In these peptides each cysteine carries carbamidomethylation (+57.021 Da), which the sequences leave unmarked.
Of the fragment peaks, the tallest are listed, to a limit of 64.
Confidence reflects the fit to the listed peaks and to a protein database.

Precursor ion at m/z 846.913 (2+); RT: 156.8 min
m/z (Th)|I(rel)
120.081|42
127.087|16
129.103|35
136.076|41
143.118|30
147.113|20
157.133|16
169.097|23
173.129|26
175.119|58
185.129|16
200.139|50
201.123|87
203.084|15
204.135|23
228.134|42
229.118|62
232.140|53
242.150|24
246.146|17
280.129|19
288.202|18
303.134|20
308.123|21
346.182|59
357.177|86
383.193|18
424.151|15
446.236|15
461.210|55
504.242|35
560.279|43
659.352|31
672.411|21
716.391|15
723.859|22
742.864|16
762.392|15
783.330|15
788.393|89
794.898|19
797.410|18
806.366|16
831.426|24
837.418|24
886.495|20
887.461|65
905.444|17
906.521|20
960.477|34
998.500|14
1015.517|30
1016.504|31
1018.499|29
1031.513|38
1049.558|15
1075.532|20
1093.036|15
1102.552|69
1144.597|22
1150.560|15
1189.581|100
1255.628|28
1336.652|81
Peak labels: {"y1": 175.119, "y3": 346.182, "y4": 461.210, "y5": 560.279, "y6": 659.352, "y7": 788.393, "y8": 887.461, "y9": 1015.517, "y10": 1102.552, "y11": 1189.581, "y12": 1336.652, "b2": 229.118, "b3": 357.177, "b4": 504.242, "b7": 806.366, "b8": 905.444, "y9-NH3": 998.500, "y13-H2O 2+": 723.859, "a2": 201.123, "int(QV-CO)": 200.139, "int(QV)": 228.134, "int(LQ)": 242.150, "imm F": 120.081}
Leading candidate: DLQFSSQVEVVDGNR [very high]
Monoisotopic mass: 1691.8115 Da | Explained intensity: 56% | Bond coverage: 12 of 14 | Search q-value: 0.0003 | Residues the ladder does not order: D1-L2, G13-N14

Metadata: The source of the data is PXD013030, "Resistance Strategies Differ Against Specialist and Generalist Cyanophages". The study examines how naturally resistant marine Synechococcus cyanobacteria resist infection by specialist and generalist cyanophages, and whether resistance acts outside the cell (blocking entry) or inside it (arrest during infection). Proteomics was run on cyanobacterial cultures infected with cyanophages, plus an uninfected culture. Recorded for this sample: organism: Synechococcus; treatment: cyanophage infection. Proteolysis was carried out with trypsin. For these measurements the instrument was Q Exactive and fragmentation was done by HCD.